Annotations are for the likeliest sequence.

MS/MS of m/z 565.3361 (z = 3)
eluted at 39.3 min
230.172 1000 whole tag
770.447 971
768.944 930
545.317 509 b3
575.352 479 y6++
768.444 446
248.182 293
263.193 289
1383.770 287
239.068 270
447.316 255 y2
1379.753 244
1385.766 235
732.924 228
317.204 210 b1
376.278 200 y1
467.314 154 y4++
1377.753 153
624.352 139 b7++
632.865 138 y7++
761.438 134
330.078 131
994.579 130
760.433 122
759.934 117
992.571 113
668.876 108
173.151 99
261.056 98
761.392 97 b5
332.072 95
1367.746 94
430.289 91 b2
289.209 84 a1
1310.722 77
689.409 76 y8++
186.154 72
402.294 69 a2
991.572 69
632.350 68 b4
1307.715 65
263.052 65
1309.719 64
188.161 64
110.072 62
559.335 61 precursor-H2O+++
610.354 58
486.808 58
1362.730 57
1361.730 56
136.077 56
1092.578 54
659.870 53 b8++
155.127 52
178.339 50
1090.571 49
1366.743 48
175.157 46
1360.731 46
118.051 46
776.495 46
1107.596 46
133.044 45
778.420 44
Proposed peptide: (+229.16)-SIDSEK(+229.16)EAK(+229.16)
How sure: very high
Modifications: a TMT 6/10/11-plex tag on the N-terminus, a TMT 6/10/11-plex tag on K6 and a TMT 6/10/11-plex tag on K9
Calculated mass: 1692.9867 Da
Intensity explained: 35%
Cleavages seen: 7 of 8
Stretches of unproven order: K6-E7

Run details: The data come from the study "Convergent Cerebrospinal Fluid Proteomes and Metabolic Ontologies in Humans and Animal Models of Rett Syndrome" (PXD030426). The study's record names Homo sapiens and Rattus norvegicus. Digestion enzyme: trypsin. For these measurements the instrument was Orbitrap Fusion Lumos and fragmentation was done by HCD.